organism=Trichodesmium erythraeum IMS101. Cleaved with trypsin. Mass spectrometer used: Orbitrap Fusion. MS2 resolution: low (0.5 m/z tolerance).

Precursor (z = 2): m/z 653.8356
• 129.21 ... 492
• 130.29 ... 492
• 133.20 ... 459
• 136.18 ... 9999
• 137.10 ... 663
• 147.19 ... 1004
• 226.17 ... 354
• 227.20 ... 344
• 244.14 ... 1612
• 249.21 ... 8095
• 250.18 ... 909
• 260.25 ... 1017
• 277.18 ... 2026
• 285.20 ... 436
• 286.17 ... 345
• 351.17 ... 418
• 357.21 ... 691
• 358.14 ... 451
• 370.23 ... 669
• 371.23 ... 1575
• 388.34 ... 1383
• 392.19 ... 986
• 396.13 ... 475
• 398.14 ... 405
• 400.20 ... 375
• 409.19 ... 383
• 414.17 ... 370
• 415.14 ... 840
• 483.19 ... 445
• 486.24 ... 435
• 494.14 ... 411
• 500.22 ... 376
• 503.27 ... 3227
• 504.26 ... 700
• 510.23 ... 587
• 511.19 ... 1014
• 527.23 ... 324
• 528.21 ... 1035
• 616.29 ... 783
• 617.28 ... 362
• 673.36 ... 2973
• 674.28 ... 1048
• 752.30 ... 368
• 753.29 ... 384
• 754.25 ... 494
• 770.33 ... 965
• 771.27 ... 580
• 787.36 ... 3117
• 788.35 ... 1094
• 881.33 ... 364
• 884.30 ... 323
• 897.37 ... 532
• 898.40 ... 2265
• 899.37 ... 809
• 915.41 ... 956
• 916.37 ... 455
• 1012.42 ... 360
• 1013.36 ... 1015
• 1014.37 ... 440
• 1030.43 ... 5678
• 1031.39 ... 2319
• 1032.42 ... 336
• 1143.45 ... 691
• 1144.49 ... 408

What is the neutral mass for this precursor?
Computed: 1305.657 Da. Method: (m/z − 1.00728) × 2.

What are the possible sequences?
YLDQNGIDQLK
Probability correct: 99%

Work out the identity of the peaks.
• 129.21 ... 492 [y_1-H2O]
• 130.29 ... 492 [unknown]
• 133.20 ... 459 [unknown]
• 136.18 ... 9999 [unknown]
• 137.10 ... 663 [unknown]
• 147.19 ... 1004 [y_1]
• 226.17 ... 354 [unknown]
• 227.20 ... 344 [unknown]
• 244.14 ... 1612 [unknown]
• 249.21 ... 8095 [a_2]
• 250.18 ... 909 [unknown]
• 260.25 ... 1017 [y_2]
• 277.18 ... 2026 [b_2]
• 285.20 ... 436 [unknown]
• 286.17 ... 345 [unknown]
• 351.17 ... 418 [unknown]
• 357.21 ... 691 [unknown]
• 358.14 ... 451 [unknown]
• 370.23 ... 669 [y_3-H2O]
• 371.23 ... 1575 [y_3-NH3]
• 388.34 ... 1383 [y_3]
• 392.19 ... 986 [b_3]
• 396.13 ... 475 [unknown]
• 398.14 ... 405 [unknown]
• 400.20 ... 375 [unknown]
• 409.19 ... 383 [unknown]
• 414.17 ... 370 [unknown]
• 415.14 ... 840 [unknown]
• 483.19 ... 445 [unknown]
• 486.24 ... 435 [y_4-NH3]
• 494.14 ... 411 [unknown]
• 500.22 ... 376 [unknown]
• 503.27 ... 3227 [y_4]
• 504.26 ... 700 [y_4 13C]
• 510.23 ... 587 [unknown]
• 511.19 ... 1014 [unknown]
• 527.23 ... 324 [unknown]
• 528.21 ... 1035 [unknown]
• 616.29 ... 783 [unknown]
• 617.28 ... 362 [unknown]
• 673.36 ... 2973 [y_6]
• 674.28 ... 1048 [unknown]
• 752.30 ... 368 [unknown]
• 753.29 ... 384 [unknown]
• 754.25 ... 494 [unknown]
• 770.33 ... 965 [y_7-NH3]
• 771.27 ... 580 [y_7-NH3 13C]
• 787.36 ... 3117 [y_7]
• 788.35 ... 1094 [y_7 13C]
• 881.33 ... 364 [unknown]
• 884.30 ... 323 [unknown]
• 897.37 ... 532 [y_8-H2O]
• 898.40 ... 2265 [y_8-NH3]
• 899.37 ... 809 [y_8-NH3 13C]
• 915.41 ... 956 [y_8]
• 916.37 ... 455 [y_8 13C]
• 1012.42 ... 360 [y_9-H2O]
• 1013.36 ... 1015 [y_9-NH3]
• 1014.37 ... 440 [y_9-NH3 13C]
• 1030.43 ... 5678 [y_9]
• 1031.39 ... 2319 [y_9 13C]
• 1032.42 ... 336 [unknown]
• 1143.45 ... 691 [unknown]
• 1144.49 ... 408 [unknown]

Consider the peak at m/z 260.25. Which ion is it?
Ion y_2 is the peak at m/z 260.25: the last 2 residues (LK), charge 1+.

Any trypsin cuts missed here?
No missed cleavages.